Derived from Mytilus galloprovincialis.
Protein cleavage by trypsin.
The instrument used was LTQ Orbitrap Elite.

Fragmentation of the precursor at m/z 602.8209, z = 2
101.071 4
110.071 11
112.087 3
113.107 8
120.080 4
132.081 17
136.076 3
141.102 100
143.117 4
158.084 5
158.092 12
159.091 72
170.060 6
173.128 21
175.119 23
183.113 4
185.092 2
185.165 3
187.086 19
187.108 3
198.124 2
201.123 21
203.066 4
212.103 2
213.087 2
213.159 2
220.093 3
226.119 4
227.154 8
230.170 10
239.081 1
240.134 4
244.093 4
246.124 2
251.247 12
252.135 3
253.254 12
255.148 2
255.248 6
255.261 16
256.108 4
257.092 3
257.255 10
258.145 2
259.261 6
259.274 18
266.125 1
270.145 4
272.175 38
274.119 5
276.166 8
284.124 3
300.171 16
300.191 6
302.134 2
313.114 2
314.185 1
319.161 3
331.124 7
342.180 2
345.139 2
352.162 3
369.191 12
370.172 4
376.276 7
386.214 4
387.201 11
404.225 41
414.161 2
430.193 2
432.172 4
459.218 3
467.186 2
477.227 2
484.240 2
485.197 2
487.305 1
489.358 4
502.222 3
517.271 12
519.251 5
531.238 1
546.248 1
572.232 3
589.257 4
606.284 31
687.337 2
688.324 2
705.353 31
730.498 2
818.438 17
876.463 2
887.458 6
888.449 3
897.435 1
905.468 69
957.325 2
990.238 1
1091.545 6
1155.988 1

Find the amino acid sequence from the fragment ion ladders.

Taking the precursor at m/z 602.8209 with its charge of 2+, we get a neutral mass of 1203.627 Da.

Starting from water plus a proton (19.018), the y series reads from the C-terminus:
y1 175.119: +156.101 = R
y2 276.166: +101.047 = T
y3 404.225: +128.059 = Q
y4 519.251: +115.026 = D
y5 606.284: +87.033 = S
y6 705.353: +99.069 = V
y7 818.438: +113.085 = L/I
y8 905.468: +87.030 = S
y9 1091.545: +186.077 = W
MH+ exceeds the last y ion by 113.09, corresponding to L/I

Stepping through the b ions from the N-terminus, beginning from a proton (1.007):
b2 300.171: +299.164 = a gap, perhaps L/I + W
b3 387.201: +87.030 = S

The matching sequence is LWSLVSDQTR, which has a calculated mass of 1203.625 Da. The steps do not tell L from I, so the letters chosen there are not shown by the ladders.

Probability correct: 0.99
Marked peaks:
y1: 175.119
y2: 276.166
y3: 404.225
y4: 519.251
y5: 606.284
y6: 705.353
y7: 818.438
y8: 905.468
y9: 1091.545
b2: 300.171
b3: 387.201
y1-17: 158.092
y3-18: 386.214
y4-17: 502.222
y5-17: 589.257
y6-18: 687.337
y6-17: 688.324
y8-18: 887.458
y8-17: 888.449
b3-18: 369.191
a2: 272.175
internal SL-28: 173.128
internal SL-18: 183.113
internal LV-28: 185.165
internal VS: 187.108
internal SL: 201.123
internal SD: 203.066
internal LV: 213.159
internal DQ: 244.093
internal WS-28: 246.124
internal WS-18: 256.108
internal WS: 274.119
internal VSD-18: 284.124
internal SLV: 300.191
internal VSD: 302.134
internal SDQ-18: 313.114
internal SDQ: 331.124
internal DQT: 345.139
internal VSDQ: 430.193
internal SDQT: 432.172
imm. Q: 101.071
imm. R-17: 112.087
imm. W: 159.091